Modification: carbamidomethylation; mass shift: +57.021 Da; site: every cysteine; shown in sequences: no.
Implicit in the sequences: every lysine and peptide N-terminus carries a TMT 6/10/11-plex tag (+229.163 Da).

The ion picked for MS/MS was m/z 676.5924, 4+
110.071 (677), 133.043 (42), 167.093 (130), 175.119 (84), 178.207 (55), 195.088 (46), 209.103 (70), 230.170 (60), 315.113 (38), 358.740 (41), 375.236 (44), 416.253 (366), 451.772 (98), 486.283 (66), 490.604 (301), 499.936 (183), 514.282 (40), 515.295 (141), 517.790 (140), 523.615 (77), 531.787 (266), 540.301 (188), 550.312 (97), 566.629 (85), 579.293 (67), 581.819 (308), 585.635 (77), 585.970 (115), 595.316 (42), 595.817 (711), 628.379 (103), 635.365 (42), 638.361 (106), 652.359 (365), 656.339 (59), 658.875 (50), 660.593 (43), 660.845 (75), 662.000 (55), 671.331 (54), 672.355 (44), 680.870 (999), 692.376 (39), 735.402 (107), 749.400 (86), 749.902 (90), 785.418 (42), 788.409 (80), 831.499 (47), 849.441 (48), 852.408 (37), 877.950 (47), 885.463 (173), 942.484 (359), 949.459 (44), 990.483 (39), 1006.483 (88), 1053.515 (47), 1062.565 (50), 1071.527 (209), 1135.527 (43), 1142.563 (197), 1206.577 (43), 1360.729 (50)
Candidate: KEDACQLGHAEGPCLGM[+15.9949]VTR (prob. 0.99)
Modified residues: oxidation on M17; Elemental formula: C106[13C]8H189N31[15N]2O36S3; Calculated monoisotopic mass: 2702.3344 Da; Precursor mass error: +2.2 ppm; Matched intensity: 79%; Cleavages seen: 16 of 19; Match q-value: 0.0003; Protein: Protein AMBP (AMBP, E1CJT2); Species: Felis catus; Observed mass: 2702.340 Da; Order not shown by the fragments: K1-E2, G16-M17, V18-T19
Labelled peaks: [(110.07, "imm. H"), (133.04, "imm. C(cam)"), (167.09, "internal GH-CO"), (175.12, "y1"), (195.09, "internal GH"), (209.10, "internal HA"), (230.17, "intact tag"), (315.11, "internal GPC"), (358.74, "b2²⁺"), (375.24, "y3"), (416.25, "b3²⁺"), (451.77, "b4²⁺"), (499.94, "b9³⁺"), (515.30, "y5-CH4SO"), (523.62, "b10³⁺"), (531.79, "b5²⁺"), (566.63, "b11³⁺"), (579.29, "y5"), (585.64, "b12³⁺"), (585.97, "b12³⁺+i"), (595.82, "b6²⁺"), (628.38, "y6-CH4SO"), (652.36, "b7²⁺"), (660.59, "precursor-CH4SO⁴⁺"), (660.85, "precursor-CH4SO⁴⁺+i"), (671.33, "b14³⁺"), (672.36, "b8-NH3²⁺"), (680.87, "b8²⁺"), (692.38, "y6"), (749.40, "b9²⁺"), (749.90, "b9²⁺+i"), (788.41, "y7-CH4SO"), (831.50, "b3"), (849.44, "b11²⁺"), (852.41, "y7"), (877.95, "b12²⁺"), (885.46, "y8-CH4SO"), (942.48, "y9-CH4SO"), (949.46, "y8"), (1006.48, "y9"), (1062.57, "b5"), (1071.53, "y10-CH4SO"), (1135.53, "y10"), (1142.56, "y11-CH4SO"), (1360.73, "b8")]

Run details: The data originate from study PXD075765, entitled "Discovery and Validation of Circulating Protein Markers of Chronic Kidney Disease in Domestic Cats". Sample origin: Felis catus. Protein cleavage by trypsin. Mass spectrometer used: Orbitrap Fusion Lumos.